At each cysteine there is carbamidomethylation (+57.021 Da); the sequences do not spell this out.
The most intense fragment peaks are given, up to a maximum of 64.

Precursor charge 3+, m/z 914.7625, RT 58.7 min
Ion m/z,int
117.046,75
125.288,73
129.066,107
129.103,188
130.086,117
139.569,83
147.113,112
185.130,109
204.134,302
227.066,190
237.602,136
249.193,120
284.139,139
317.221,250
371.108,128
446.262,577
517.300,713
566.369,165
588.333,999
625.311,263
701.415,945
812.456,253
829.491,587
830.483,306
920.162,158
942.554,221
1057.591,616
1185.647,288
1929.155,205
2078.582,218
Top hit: EDEPWYDHQDLQQDLQLAAELGK via the M+1 peak - 90%
Modified residues: none
Molecular formula: C120H177N31O43
Theoretical neutral mass: 2740.2617 Da
Backbone bonds with an ion: 11 of 22
Species: Homo sapiens
Residues whose order the peaks leave open: E1-Q12
Identified fragments: y6 at 588.333, y7 at 701.415, y5 at 517.300, y10 at 1057.591, y8 at 829.491, y4 at 446.262, y2 at 204.134, y11 at 1185.647, y8-NH3 at 812.456, y3 at 317.221, y9 at 942.554, b2-H2O at 227.066, y1-H2O at 129.103, PW internal at 284.139, y1-NH3 at 130.086, y1 at 147.113, LA internal at 185.130

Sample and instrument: The material is from Homo sapiens. The proteins had been digested by trypsin. Ion dissociation was performed by HCD.